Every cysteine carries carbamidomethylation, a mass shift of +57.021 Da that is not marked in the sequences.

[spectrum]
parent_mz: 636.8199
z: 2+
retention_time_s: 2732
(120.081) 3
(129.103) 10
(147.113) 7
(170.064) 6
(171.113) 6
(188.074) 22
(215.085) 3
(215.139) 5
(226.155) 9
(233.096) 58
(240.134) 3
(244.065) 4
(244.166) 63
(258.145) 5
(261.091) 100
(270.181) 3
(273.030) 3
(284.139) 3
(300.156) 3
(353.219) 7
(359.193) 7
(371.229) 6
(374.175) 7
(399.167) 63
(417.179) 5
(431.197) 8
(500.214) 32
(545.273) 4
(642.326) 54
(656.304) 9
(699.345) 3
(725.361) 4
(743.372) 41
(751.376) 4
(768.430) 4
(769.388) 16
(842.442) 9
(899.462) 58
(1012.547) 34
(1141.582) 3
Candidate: MEIGVTPWDPK, probability 99%
Formula: C58H89N13O17S | Calculated monoisotopic mass: 1271.6220 Da | Error: +2.5 ppm | Matched intensity: 86% | Bonds covered: 10 of 10 | From protein: G protein-activated inward rectifier potassium channel 4 (KCNJ5, P48544) | Organism: Homo sapiens | Neutral mass: 1271.625 Da
Labelled peaks:
147.113 → y1+ +K
244.166 → y2+ +P
359.193 → y3+ +D
545.273 → y4+ +W
642.326 → y5+ +P
743.372 → y6+ +T
842.442 → y7+ +V
899.462 → y8+ +G
1012.547 → y9+ +I
1141.582 → y10+ +E
261.091 → b2+ +ME
374.175 → b3+ +I
431.197 → b4+ +G
129.103 → y1-H2O+
226.155 → y2-H2O+
725.361 → y6-H2O+
233.096 → a2+
171.113 → int. IG
240.134 → int. GVT-H2O
258.145 → int. GVT
270.181 → int. IGV
284.139 → int. PW
300.156 → int. EIG
371.229 → int. IGVT
399.167 → int. PWD
500.214 → int. TPWD

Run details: Sample species: Homo sapiens. Method used for fragmentation: HCD.